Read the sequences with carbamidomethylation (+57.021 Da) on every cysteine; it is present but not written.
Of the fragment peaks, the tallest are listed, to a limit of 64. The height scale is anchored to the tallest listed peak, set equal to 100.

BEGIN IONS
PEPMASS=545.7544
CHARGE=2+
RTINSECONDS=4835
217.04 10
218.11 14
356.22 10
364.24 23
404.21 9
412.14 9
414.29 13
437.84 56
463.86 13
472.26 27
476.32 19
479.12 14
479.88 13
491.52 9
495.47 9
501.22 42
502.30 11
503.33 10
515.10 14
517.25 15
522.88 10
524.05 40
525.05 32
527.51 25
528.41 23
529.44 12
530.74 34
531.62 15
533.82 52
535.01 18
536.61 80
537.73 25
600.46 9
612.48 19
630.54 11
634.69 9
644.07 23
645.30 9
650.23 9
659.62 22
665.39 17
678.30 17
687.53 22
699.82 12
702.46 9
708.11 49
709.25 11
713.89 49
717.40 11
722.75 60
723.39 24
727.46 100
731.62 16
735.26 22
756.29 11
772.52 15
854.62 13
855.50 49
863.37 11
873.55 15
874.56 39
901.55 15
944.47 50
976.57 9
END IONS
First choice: (carb)-ALQDESSVAGA (prob. 0.85)
Modified residues: carbamylation on the N-terminus
Chemical formula: C43H71N13O20
Theoretical neutral mass: 1089.4938 Da
Error: +0.4 ppm
Intensity explained: 20%
Backbone bonds with an ion: 7 of 10
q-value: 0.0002
Organism: Bacillus subtilis
Measured neutral mass: 1089.494 Da
Order not shown by the fragments: D4-E5, S7-V8, G10-A11
Ion assignments: 218.11 = y3, 404.21 = y5, 735.26 = y8, 863.37 = y9, 976.57 = y10, 356.22 = b3, 600.46 = b5, 873.55 = b8, 944.47 = b9, 756.29 = b7-H2O, 855.50 = b8-H2O, 536.61 = prec-H2O^2

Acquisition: organism=Bacillus subtilis subsp. subtilis str. 168. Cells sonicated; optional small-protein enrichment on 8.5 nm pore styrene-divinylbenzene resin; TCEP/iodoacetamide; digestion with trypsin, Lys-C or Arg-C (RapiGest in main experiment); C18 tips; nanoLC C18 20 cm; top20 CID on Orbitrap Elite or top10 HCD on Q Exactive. The sample: strain: 168 trp+; material: cells; extract: Lys-C digest; method: LTQ Orbitrap Elite, CID. The peptides come from proteins digested with trypsin. Fragmented by CID. Low-resolution MS/MS; allow 0.5 m/z on fragment masses.